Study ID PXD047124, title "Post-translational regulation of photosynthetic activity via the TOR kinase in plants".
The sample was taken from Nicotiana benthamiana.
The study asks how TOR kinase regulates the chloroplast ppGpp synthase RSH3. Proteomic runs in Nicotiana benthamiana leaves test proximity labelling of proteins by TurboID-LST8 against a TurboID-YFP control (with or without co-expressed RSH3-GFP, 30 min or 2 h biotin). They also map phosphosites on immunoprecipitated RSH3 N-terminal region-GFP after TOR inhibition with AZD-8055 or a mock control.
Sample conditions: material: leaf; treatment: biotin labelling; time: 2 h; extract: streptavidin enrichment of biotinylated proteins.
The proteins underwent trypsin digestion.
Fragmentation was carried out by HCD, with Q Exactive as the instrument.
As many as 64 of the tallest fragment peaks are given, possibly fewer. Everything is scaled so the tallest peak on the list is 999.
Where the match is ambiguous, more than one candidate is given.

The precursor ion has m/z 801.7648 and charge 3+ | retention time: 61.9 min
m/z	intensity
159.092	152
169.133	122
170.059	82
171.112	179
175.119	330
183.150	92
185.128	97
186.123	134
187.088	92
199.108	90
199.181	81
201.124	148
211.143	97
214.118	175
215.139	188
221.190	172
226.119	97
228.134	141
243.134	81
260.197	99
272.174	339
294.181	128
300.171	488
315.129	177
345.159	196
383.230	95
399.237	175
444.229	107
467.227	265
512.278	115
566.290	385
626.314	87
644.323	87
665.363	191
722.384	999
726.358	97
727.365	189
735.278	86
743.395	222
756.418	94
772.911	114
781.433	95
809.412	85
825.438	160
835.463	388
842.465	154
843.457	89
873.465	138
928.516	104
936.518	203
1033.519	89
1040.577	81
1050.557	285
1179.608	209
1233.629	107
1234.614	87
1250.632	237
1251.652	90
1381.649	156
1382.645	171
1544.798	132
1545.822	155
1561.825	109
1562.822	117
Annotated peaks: 159.092 imm. W; 171.112 internal LG; 175.119 y(1); 185.128 internal IA; 186.123 internal NV-CO; 199.108 internal PT; 214.118 internal NV; 215.139 internal TI; 272.174 a(2); 300.171 b(2); 315.129 internal AEN; 345.159 internal VMN; 383.230 internal PTIA; 399.237 b(3); 444.229 internal VMNV; 467.227 y(3); 512.278 b(4)-H2O; 566.290 y(4); 626.314 b(5)-H2O; 644.323 b(5); 665.363 y(5); 722.384 y(6); 726.358 b(6)-NH3; 743.395 b(6); 772.911 y(14)-NH3(2+); 825.438 b(7)-NH3; 835.463 y(7); 842.465 b(7); 928.516 y(17)-H2O(2+); 936.518 y(8); 1033.519 y(9)-NH3; 1040.577 b(9); 1050.557 y(9); 1179.608 y(10); 1233.629 y(11)-NH3; 1250.632 y(11); 1544.798 y(14)-NH3; 1561.825 y(14); 1562.822 y(14) 13C
Proposed sequence: LWVMNVVPTIAENTLGVVYER - near certain
Modifications: none
Monoisotopic mass: 2402.2668 Da
Precursor error: +2.4 ppm
Measured neutral mass: 2402.273 Da
Order not shown by the fragments: L1-W2, M4-N5, P8-T9, Y19-E20